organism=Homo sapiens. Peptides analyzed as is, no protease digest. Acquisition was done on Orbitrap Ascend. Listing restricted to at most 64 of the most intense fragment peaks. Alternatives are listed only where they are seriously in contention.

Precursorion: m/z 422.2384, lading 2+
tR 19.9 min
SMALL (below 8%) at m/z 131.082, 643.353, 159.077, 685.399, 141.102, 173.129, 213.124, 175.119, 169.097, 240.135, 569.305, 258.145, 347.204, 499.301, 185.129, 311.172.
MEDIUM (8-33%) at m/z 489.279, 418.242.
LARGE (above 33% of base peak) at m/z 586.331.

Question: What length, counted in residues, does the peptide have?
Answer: Length: 9 residues.

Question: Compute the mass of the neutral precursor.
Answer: Evaluating 2 × (m/z − 1.00728) gives 842.462 Da.

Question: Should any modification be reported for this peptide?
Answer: No modifications to list.

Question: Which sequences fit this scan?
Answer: SAVPAAATR (high, 99%)

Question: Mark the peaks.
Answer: {"a2+": 131.082, "int(PA-CO)": 141.102, "b2+": 159.077, "int(PA)": 169.097, "y1+": 175.119, "b3-H2O+": 240.135, "b3+": 258.145, "int(PAAA)": 311.172, "y3+": 347.204, "y4+": 418.242, "y5+": 489.279, "y6-NH3+": 569.305, "y6+": 586.331, "y7+": 685.399}

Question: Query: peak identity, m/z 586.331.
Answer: For m/z 586.331, the assignment is y6+: the last 6 residues (PAAATR), charge 1+.

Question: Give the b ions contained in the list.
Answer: b2 and b3.